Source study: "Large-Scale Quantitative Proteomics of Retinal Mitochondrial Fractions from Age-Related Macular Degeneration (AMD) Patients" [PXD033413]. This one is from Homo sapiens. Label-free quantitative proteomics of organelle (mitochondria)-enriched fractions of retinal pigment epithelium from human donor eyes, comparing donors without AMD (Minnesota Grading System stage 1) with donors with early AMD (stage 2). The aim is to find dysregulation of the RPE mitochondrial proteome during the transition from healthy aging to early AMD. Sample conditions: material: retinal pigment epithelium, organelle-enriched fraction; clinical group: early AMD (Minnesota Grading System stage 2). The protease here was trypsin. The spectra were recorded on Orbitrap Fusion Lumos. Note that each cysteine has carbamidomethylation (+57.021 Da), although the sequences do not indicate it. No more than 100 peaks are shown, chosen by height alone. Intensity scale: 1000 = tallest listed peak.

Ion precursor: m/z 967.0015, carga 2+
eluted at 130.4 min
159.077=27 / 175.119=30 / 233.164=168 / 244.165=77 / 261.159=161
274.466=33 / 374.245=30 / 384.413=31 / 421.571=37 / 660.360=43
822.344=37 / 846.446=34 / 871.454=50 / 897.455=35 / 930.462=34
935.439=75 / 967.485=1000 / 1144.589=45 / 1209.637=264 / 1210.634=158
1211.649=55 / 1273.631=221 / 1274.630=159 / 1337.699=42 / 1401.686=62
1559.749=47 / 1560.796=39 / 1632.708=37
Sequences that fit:
1. FLLSAQPLQLQAWM(+15.99)DR: good
Mods: oxidation on M14
Share of listed intensity explained: 50%
Backbone bonds with an ion: 7 of 15
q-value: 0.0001
Protein match: Arrestin-C (ARR3, P36575)
Taxon: Homo sapiens
Order not fixed by the main ion series: F1-L2, S4-A5, P7-Q9, Q11-D15
Fragment annotation: 1209.637 y10-CH4SO, 1273.631 y10, 233.164 a2, 261.159 b2, 1274.630 y10 M+1, 1210.634 y10-CH4SO M+1, 935.439 y7, 1401.686 y11, 1559.749 y13, 660.360 b6, 1337.699 y11-CH4SO, 822.344 y6, 374.245 b3, 175.119 y1, 159.077 int SA